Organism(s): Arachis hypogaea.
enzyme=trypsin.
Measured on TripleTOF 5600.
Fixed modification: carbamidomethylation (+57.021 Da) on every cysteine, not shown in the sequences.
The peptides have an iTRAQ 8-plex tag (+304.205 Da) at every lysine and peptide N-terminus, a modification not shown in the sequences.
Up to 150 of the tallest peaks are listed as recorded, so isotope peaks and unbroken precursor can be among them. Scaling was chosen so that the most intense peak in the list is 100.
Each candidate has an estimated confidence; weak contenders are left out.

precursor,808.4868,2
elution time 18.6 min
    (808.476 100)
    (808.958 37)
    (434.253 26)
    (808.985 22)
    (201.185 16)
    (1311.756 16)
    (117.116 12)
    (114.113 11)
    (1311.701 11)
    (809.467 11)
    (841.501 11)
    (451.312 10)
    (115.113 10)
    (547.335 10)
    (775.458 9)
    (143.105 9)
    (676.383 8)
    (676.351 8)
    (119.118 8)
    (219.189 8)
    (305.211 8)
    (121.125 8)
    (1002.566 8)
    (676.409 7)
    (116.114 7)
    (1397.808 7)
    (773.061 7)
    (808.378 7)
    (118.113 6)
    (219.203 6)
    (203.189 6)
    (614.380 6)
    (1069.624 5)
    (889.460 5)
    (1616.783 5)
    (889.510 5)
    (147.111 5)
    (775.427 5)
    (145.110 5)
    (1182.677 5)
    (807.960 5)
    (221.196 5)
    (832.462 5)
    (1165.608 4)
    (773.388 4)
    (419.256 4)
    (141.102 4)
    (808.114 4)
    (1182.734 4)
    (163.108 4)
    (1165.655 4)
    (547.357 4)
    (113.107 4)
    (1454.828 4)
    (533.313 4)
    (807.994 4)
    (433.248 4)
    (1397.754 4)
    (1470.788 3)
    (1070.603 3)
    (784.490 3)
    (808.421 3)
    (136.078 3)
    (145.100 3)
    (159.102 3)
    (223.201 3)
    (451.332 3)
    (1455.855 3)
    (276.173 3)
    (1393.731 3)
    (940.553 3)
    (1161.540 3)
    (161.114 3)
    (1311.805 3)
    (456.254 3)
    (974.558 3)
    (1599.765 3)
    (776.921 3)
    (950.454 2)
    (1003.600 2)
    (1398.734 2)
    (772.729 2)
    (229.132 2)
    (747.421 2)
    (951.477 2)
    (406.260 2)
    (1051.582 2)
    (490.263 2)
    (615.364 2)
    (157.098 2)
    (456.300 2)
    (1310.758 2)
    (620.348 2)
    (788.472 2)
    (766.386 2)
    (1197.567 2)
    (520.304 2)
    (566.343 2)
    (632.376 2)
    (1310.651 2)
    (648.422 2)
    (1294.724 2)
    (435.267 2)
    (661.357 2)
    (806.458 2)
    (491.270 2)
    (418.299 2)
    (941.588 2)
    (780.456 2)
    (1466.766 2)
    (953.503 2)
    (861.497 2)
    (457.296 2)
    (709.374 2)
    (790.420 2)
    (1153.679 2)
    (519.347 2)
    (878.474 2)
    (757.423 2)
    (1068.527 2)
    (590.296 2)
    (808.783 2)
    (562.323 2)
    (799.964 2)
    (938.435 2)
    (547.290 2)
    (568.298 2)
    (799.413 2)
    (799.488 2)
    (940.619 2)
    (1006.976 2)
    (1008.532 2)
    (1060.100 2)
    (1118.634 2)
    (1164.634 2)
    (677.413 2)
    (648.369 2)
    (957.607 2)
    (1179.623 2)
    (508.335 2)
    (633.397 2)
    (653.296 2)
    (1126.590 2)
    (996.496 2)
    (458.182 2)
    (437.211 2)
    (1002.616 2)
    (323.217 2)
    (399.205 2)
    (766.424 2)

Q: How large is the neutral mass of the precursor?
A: Evaluating 2 × (m/z − 1.00728) gives 1614.959 Da.

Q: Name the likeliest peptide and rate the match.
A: EIEVGGIYK
Match confidence: near certain

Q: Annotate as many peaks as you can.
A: 808.48 = parent^2+, 434.25 = b1, 808.99 = parent^2+ isotope, 117.12 = reporter ion, 114.11 = reporter ion, 841.50 = y5, 451.31 = y1, 115.11 = reporter ion, 547.34 = b2, 775.46 = b4, 676.38 = b3, 119.12 = reporter ion, 305.21 = intact tag, 1002.57 = b7, 116.11 = reporter ion, 118.11 = reporter ion, 614.38 = y2, 1069.62 = y7, 889.51 = b6, 1182.68 = y8, 832.46 = b5, 1165.66 = b8, 113.11 = reporter ion, 784.49 = y4, 136.08 = imm Y, 406.26 = a1, 861.50 = a6, 519.35 = a2, 757.42 = b4-H2O, 799.96 = parent-NH3^2+, 799.49 = parent-H2O^2+

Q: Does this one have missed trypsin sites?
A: None present.

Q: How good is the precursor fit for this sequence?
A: The calculated m/z equals 808.4794; accordingly, the error equals +9.2 ppm.